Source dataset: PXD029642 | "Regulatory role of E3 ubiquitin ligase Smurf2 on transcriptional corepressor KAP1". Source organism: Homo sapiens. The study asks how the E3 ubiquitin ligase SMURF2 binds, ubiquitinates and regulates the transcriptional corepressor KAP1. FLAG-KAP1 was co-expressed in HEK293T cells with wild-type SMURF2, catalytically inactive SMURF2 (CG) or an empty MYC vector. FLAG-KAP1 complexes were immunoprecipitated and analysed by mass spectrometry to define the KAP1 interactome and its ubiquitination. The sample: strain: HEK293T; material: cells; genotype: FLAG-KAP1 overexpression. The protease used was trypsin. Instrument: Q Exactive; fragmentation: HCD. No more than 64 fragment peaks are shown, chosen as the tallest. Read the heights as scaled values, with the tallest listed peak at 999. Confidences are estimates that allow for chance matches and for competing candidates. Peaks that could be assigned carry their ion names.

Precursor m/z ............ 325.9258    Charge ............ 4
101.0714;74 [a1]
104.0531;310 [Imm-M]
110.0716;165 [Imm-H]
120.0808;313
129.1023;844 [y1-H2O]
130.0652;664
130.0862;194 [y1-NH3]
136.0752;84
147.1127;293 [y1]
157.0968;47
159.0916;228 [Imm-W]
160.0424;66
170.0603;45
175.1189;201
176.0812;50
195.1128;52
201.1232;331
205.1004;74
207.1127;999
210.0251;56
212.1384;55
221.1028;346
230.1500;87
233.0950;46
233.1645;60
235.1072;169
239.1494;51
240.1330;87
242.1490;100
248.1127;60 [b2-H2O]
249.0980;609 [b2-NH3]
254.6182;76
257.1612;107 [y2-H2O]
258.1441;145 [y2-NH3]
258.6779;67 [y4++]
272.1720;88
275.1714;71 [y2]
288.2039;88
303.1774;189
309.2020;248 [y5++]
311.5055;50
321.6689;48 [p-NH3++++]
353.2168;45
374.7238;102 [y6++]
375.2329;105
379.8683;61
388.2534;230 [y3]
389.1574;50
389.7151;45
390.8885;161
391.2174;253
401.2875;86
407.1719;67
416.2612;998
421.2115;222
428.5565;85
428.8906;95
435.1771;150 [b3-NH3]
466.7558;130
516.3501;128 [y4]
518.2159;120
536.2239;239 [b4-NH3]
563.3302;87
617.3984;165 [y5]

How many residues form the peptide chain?
It has 10 residues.

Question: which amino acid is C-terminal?
Lysine, K.

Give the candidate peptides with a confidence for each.
QHWTMTKIQK - 99%

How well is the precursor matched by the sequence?
Error in ppm: -1.3 (calculated m/z 325.9262).

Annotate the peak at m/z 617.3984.
m/z 617.3984 is due to y5, that is, the last 5 residues (TKIQK), charge 1+.